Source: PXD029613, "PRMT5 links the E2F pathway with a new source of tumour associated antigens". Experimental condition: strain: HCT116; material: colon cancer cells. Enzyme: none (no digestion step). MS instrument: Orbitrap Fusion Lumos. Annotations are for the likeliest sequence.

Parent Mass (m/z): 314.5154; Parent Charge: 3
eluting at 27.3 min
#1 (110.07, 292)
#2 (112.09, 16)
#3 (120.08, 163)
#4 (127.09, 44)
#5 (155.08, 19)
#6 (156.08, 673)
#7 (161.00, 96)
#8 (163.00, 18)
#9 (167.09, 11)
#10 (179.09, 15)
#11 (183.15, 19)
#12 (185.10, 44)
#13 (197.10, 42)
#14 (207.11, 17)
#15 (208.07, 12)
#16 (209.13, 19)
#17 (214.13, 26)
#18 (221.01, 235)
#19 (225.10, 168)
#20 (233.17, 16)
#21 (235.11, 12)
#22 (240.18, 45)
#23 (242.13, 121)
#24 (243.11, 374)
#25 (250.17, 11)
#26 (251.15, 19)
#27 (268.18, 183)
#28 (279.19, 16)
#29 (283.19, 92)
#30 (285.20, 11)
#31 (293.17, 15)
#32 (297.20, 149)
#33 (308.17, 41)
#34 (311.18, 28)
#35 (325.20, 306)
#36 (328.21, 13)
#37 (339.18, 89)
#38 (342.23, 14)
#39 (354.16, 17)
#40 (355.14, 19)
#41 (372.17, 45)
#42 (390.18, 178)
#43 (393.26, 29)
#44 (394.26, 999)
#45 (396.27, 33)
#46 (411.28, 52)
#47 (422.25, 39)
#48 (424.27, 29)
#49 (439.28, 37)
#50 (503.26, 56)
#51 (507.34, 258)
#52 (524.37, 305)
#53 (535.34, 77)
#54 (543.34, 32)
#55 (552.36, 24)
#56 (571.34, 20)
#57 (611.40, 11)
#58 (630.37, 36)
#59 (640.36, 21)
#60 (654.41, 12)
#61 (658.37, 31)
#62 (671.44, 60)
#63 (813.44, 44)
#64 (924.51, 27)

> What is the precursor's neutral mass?
940.524 Da [(m/z − 1.00728) × 3].

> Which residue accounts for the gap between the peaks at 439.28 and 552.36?
Here the gap is 113.08, a match for leucine or isoleucine (L/I) with its residue mass of 113.08.

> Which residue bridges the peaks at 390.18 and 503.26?
The observed gap, 113.08, agrees with the residue mass of leucine or isoleucine (L/I), 113.08.

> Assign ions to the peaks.
| m/z | ion |
|---|---|
| 156.08 | y1 +H |
| 243.11 | y2 +S |
| 390.18 | y3 +F |
| 503.26 | y4 +L |
| 813.44 | y7 +RGP |
| 285.20 | b2 +KR |
| 342.23 | b3 +G |
| 439.28 | b4 +P |
| 552.36 | b5 +L |
| 225.10 | y2-H2O |
| 372.17 | y3-H2O |
| 268.18 | b2-NH3 |
| 325.20 | b3-NH3 |
| 422.25 | b4-NH3 |
| 535.34 | b5-NH3 |
| 411.28 | a4 |
| 524.37 | a5 |
| 127.09 | internal GP-CO |
| 155.08 | internal GP |
| 207.11 | internal FS-CO |
| 214.13 | internal RG |
| 235.11 | internal FS |
| 311.18 | internal RGP |
| 424.27 | internal RGPL |
| 110.07 | imm H |
| 112.09 | imm R-NH3 |
| 120.08 | imm F |

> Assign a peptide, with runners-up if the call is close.
KRGPLFSH
Conf.: 0.99

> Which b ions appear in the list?
b2, b3, b4 and b5.

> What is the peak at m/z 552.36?
The ion at m/z 552.36 is b5, corresponding to the first 5 residues (KRGPL), charge 1+.